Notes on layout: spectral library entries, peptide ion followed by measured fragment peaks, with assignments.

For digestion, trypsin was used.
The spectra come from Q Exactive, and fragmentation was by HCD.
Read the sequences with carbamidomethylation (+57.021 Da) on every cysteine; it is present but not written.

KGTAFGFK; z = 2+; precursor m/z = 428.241
picco 60.045: 1; picco 70.066: 7
picco 72.082: 5; picco 74.061: 6 (imm(T))
picco 84.045: 4; picco 84.081: 100 (imm(K-NH3))
picco 85.065: 2; picco 86.097: 56
picco 91.984: 2; picco 98.985: 1
picco 101.108: 3 (a1); picco 102.092: 2
picco 110.072: 5; picco 120.081: 18 (imm(F))
picco 129.103: 40 (y1-H2O); picco 130.086: 16 (y1-NH3)
picco 131.082: 2; picco 133.043: 2
picco 136.076: 8; picco 143.118: 3
picco 147.113: 19 (y1); picco 169.097: 3 (b2-NH3)
picco 171.113: 2; picco 173.129: 13
picco 175.119: 3; picco 186.124: 2 (b2)
picco 187.144: 4; picco 189.087: 1
picco 199.181: 3; picco 201.124: 2
picco 212.103: 2; picco 246.127: 1
picco 284.172: 1; picco 294.181: 2 (y2)
picco 351.203: 2 (y3); picco 410.721: 2
picco 419.728: 5 (prec-NH3 2+); picco 483.203: 1
picco 498.272: 2 (y4); picco 727.377: 2 (y7)
Chance of being right: 99%

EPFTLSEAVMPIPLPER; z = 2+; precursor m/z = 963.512
picco 136.076: 31; picco 138.055: 18
picco 147.113: 14; picco 153.018: 100
picco 159.092: 14; picco 175.119: 35 (y1)
picco 181.097: 19; picco 183.149: 23
picco 199.108: 15 (a2); picco 201.124: 12
picco 209.092: 16 (b2-H2O); picco 211.144: 16
picco 214.119: 13; picco 215.139: 13
picco 217.133: 11; picco 221.129: 45
picco 227.103: 16 (b2); picco 231.113: 43
picco 245.129: 16; picco 249.124: 18
picco 285.156: 13; picco 287.055: 55
picco 315.072: 15; picco 328.166: 31
picco 341.183: 14; picco 356.193: 13
picco 384.189: 21 (y3-NH3); picco 401.215: 38 (y3)
picco 428.288: 12; picco 439.198: 77
picco 457.210: 38 (b4-H2O); picco 552.283: 27
picco 570.293: 23 (b5-H2O); picco 611.352: 53 (y5)
picco 821.489: 56 (y7); picco 952.531: 38 (y8)
picco 1051.597: 15 (y9); picco 1122.640: 17 (y10)
picco 1338.714: 30 (y12); picco 1451.801: 11 (y13)
Chance of being right: 99%